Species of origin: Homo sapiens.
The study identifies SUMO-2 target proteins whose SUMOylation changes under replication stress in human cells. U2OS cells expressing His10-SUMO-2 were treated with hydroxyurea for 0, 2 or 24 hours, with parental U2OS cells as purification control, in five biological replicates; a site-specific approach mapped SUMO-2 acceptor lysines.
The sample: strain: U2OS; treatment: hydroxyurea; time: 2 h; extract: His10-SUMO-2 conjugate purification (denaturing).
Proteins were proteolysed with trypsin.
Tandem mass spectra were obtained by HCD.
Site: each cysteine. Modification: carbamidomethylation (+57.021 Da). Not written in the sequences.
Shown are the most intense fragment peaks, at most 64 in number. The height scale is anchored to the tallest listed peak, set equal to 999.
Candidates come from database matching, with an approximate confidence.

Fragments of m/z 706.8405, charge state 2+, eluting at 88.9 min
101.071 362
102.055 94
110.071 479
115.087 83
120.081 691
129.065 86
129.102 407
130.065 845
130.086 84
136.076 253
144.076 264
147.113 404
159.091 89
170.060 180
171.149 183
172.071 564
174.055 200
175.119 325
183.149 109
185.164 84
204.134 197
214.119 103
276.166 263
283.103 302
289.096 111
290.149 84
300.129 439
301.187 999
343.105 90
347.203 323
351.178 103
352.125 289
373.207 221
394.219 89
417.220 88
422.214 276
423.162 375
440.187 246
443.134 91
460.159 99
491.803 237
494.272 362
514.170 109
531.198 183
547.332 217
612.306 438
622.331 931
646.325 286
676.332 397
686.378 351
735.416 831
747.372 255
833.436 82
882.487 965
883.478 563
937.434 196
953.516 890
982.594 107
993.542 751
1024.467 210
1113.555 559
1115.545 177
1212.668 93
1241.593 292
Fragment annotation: 101.07 imm. Q, 120.08 imm. F, 144.08 a_1, 172.07 b_1, 175.12 y_1, 276.17 y_2, 283.10 b_2-17, 289.10 int(QC), 300.13 b_2, 347.20 y_3, 443.13 b_3-17, 460.16 b_3, 494.27 y_4, 514.17 b_4-17, 531.20 b_4, 612.31 y_10-18^2, 622.33 y_5, 735.42 y_6, 882.49 y_7, 953.52 y_8, 1113.56 y_9, 1241.59 y_10
Top hit: [Carbamyl]-QQCAFIQFATR, 0.99
Modified residues: carbamylation on the N-terminus; Monoisotopic mass: 1411.6667 Da; Precursor error: -0.2 ppm; Observed mass: 1411.666 Da